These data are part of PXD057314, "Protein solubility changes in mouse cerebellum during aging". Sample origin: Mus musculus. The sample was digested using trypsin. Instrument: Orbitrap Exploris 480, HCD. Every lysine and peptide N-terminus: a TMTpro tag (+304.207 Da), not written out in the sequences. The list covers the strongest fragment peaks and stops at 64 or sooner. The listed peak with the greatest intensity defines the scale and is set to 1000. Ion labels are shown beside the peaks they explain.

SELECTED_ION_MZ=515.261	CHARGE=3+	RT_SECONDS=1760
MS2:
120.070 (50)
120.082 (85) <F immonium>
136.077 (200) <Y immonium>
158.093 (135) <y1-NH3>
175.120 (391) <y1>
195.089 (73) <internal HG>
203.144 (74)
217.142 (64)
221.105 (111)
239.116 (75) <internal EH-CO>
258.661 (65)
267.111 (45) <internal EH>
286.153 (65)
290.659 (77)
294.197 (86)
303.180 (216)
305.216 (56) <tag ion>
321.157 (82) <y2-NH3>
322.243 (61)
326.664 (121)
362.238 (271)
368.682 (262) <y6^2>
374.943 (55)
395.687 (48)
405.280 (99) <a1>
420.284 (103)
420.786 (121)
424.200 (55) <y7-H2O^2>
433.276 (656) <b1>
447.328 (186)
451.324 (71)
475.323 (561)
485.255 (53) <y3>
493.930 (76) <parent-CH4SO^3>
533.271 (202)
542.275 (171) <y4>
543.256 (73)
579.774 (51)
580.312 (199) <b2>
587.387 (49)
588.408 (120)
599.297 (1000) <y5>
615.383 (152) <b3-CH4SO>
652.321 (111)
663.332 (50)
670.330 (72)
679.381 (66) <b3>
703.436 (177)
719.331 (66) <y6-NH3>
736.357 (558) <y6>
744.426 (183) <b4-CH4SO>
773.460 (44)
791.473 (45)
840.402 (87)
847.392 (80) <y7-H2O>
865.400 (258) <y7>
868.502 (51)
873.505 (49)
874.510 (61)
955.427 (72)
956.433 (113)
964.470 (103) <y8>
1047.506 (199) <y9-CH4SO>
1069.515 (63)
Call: QM(+15.99)VEHGGFYR
Estimated confidence: 90%
Mods: oxidation on M2 | Explained intensity: 58% | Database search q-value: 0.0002 | Protein's organism: Mus musculus | Measured neutral mass: 1542.761 Da